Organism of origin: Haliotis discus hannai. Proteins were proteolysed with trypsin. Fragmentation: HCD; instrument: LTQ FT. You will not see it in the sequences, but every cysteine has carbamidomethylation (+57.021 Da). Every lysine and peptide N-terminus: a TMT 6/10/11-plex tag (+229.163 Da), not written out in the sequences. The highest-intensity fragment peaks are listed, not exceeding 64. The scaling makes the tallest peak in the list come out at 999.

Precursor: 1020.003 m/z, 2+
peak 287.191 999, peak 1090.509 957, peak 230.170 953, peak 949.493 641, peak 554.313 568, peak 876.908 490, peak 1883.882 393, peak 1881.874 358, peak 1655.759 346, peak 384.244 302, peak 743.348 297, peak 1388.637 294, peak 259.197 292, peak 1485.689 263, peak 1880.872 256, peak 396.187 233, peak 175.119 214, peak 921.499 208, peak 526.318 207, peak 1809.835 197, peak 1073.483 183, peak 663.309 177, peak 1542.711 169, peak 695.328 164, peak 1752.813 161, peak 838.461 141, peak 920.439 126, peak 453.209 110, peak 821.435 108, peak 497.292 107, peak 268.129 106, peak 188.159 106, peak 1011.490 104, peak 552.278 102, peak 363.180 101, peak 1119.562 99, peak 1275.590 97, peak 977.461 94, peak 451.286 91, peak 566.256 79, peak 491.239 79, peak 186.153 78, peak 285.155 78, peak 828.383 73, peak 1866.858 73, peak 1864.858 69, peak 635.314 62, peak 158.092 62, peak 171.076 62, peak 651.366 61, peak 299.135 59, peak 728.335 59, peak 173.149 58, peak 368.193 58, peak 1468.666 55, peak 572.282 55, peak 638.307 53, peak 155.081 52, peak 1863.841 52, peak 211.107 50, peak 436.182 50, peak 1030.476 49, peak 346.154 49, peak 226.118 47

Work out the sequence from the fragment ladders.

The neutral mass of the precursor (m/z 1020.003, 2+) is 2037.991 Da.

y series, C-terminal residue first, counted from water plus a proton (19.018):
y1 175.119: +156.101 = R
y3 363.180: +188.061 = a gap that fits G + M, or S + T (order open)
y4 491.239: +128.059 = Q
y5 638.307: +147.068 = F
y6 695.328: +57.021 = G
y8 920.439: +225.111 = a gap that fits P + Q (order open)
y9 977.461: +57.022 = G
y10 1090.509: +113.048 = P(+15.99)
y12 1275.590: +185.081 = a gap that fits A + N, or G + Q (order open)
y13 1388.637: +113.047 = P(+15.99)
y14 1485.689: +97.052 = P
y15 1542.711: +57.022 = G
y16 1655.759: +113.048 = P(+15.99)
y17 1752.813: +97.054 = P
From the last y ion up to MH+: 286.19 = G with the terminal +229.16

b series | from N-terminus | start H+ (1.007):
b1 287.191: +286.184 = G with the terminal +229.16
b2 384.244: +97.053 = P
b3 497.292: +113.048 = P(+15.99)
b4 554.313: +57.021 = G
b5 651.366: +97.053 = P
b? 821.435: +170.069 = unidentified residues
b? 949.493: +128.058 = Q
b? 1119.562: +170.069 = unidentified residues

From b 821.435, y 1275.590 and the neutral mass: 57.02 = G

Reading, N- to C-terminus: GPP[+15.9949]GPP[+15.9949]GQP[+15.9949]G[225.111]GFQ[188.061]R (unresolved stretches are given as masses).

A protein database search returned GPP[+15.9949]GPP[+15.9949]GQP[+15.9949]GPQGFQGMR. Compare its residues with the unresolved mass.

225.111: PQ, 225.111 by calculation
188.061: GM, 188.062 by calculation
The peptide's calculated mass is 2037.989 Da.

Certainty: good
Peak labels: 287.19 b1; 1090.51 y10; 230.17 cleaved tag; 949.49 b8; 554.31 b4; 876.91 y17++; 1655.76 y16; 384.24 b2; 743.35 y14++; 1388.64 y13; 259.20 a1; 1485.69 y14; 396.19 PP[+15.9949]GQ internal; 175.12 y1; 921.50 a8; 526.32 a4; 1073.48 y10-NH3; 1542.71 y15; 695.33 y6; 1752.81 y17; 920.44 y8; 453.21 P[+15.9949]GPQG internal; 821.44 b7; 497.29 b3; 268.13 PP[+15.9949]G internal; 1011.49 prec-NH3++; 363.18 y3; 1119.56 b10; 1275.59 y12; 977.46 y9; 566.26 P[+15.9949]GPP[+15.9949]GQ internal; 491.24 y4; 828.38 y16++; 158.09 y1-NH3; 171.08 P[+15.9949]G internal; 651.37 b5; 299.14 P[+15.9949]GQ internal; 1468.67 y14-NH3; 638.31 y5; 155.08 GP internal; 211.11 PP[+15.9949] internal; 346.15 y3-NH3; 226.12 PQ internal